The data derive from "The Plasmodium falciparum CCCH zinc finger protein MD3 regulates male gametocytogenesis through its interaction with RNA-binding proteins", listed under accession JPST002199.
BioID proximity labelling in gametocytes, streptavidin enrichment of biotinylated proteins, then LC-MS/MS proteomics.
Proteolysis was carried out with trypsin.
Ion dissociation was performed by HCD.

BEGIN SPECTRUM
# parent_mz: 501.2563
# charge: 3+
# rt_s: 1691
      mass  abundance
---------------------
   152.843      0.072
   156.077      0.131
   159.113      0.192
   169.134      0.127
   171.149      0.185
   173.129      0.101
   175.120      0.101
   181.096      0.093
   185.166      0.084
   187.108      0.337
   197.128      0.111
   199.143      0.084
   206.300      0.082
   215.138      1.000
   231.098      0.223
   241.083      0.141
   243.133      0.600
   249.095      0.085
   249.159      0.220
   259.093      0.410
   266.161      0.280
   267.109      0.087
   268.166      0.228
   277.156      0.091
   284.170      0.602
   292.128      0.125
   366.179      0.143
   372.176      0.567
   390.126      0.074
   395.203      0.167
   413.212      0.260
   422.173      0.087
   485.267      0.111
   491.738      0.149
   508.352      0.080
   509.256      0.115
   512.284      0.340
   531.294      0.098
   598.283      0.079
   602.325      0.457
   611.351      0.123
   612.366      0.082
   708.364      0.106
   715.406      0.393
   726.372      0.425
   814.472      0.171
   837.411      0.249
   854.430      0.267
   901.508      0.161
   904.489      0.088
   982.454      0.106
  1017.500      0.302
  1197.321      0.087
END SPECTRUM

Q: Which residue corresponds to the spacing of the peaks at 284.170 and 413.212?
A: The interval measures 129.042 and matches glutamate (E), residue mass 129.043.

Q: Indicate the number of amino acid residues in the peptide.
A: Number of residues: 12.

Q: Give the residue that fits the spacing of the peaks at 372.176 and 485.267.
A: Peak-to-peak difference 113.091; matches leucine or isoleucine (L/I), residue mass 113.084.

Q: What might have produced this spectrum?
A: IEELYQDVVEHK
Reliability: 99%
Alternative assignments: -

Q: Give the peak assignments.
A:
171.149,internal VV-CO
199.143,internal VV
215.138,a2
231.098,internal EE-CO
241.083,internal EE-H2O
243.133,b2
249.095,internal EH-H2O
249.159,internal LY-CO
259.093,internal EE
266.161,y2-H2O
267.109,internal EH
277.156,internal LY
284.170,y2
292.128,internal YQ
366.179,internal VEH
372.176,b3
395.203,y3-H2O
413.212,y3
485.267,b4
509.256,y8^2
512.284,y4
611.351,y5
708.364,y6-H2O
726.372,y6
837.411,y7-NH3
854.430,y7
1017.500,y8

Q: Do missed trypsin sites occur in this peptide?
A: None present.